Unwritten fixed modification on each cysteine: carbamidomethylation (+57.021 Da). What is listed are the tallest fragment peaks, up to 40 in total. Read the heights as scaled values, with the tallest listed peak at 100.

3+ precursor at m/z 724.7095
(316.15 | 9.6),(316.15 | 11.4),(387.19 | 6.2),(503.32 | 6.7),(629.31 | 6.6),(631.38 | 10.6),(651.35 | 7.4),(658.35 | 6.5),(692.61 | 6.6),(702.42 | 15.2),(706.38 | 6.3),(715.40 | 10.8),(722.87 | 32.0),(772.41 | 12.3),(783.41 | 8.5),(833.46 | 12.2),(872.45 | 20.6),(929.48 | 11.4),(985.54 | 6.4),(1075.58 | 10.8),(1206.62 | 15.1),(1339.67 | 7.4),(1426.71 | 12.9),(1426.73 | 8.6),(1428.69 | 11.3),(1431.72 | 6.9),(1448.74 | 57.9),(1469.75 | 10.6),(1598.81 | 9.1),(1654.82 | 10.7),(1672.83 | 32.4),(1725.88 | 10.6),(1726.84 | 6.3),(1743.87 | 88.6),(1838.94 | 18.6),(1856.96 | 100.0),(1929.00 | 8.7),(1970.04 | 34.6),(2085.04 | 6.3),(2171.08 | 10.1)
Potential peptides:
- SDILAEVHTMELMAQEVKK, 99%
Modified residues: none; Molecular formula: C93H158N24O31S2; Monoisotopic mass: 2171.0966 Da; Precursor error: +4.6 ppm; Cleavages seen: 13 of 18; Residues the ladder does not order: H8-T9, E11-L12, E16-K19
Peak assignments:
ion	m/z
y16	1856.96
y15	1743.87
y17	1970.04
y14	1672.83
y12^2	722.87
y15^2	872.45
y16-H2O	1838.94
y6	702.42
y10	1206.62
y12-H2O	1426.71
y13^2	772.41
y7	833.46
y9	1075.58
y14-H2O	1654.82
y5	631.38
y15-H2O	1725.88
b3	316.15
b12	1339.67
y4	503.32
b6	629.31
y17^2	985.54
y15-NH3	1726.84
y18	2085.04

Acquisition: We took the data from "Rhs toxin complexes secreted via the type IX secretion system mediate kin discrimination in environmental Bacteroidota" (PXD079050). The origin of the sample is Chryseobacterium nematophagum. The study asks how Rhs toxin complexes (RtnA, RtnB, RtnC) of Chryseobacterium nematophagum are secreted and whether secretion depends on the type IX secretion system. Culture supernatant proteins (secretomes) from wild type and a T9SS mutant were compared by label-free proteomics, three replicates each. The sample: material: culture supernatant (secreted proteins); time: overnight culture; extract: TCA precipitation. Protease: trypsin. Measurements were performed with timsTOF HT as the instrument.